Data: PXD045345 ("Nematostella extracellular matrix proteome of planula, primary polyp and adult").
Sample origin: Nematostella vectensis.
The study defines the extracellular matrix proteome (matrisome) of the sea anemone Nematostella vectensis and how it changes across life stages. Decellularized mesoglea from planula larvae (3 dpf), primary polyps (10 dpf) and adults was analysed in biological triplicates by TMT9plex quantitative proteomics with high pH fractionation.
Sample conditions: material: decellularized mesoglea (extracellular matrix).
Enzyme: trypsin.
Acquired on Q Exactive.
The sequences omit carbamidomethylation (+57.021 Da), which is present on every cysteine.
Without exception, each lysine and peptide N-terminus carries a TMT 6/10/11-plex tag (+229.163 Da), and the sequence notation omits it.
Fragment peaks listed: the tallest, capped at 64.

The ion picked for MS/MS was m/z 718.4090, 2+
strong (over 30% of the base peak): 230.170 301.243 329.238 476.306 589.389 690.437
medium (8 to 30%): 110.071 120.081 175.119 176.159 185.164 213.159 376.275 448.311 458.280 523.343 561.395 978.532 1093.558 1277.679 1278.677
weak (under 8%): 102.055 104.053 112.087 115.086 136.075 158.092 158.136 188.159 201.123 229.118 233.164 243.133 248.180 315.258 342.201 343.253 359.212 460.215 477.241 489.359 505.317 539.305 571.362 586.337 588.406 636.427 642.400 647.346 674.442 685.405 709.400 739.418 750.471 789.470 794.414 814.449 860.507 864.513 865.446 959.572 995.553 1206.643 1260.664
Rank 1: IDLAFAVSGSAR - 99%
Formula: C61[13C]4H107N16[15N]O19 | Error: +0.1 ppm | Intensity explained: 27% | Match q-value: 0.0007 | Protein match: VWFA domain-containing protein (NEMVEDRAFT_v1g207953, A7S7E3) | Measured neutral mass: 1434.803 Da | Stretches of unproven order: S8-A11
Identified fragments: 175.119 is y1 | 477.241 is y5 | 647.346 is y7 | 794.414 is y8 | 865.446 is y9 | 978.532 is y10 | 1093.558 is y11 | 343.253 is b1 | 458.280 is b2 | 571.362 is b3 | 642.400 is b4 | 789.470 is b5 | 860.507 is b6 | 959.572 is b7 | 158.092 is y1-NH3 | 460.215 is y5-NH3 | 315.258 is a1 | 709.400 is p-H2O++ | 112.087 is immonium R-NH3 | 120.081 is immonium F | 230.170 is whole tag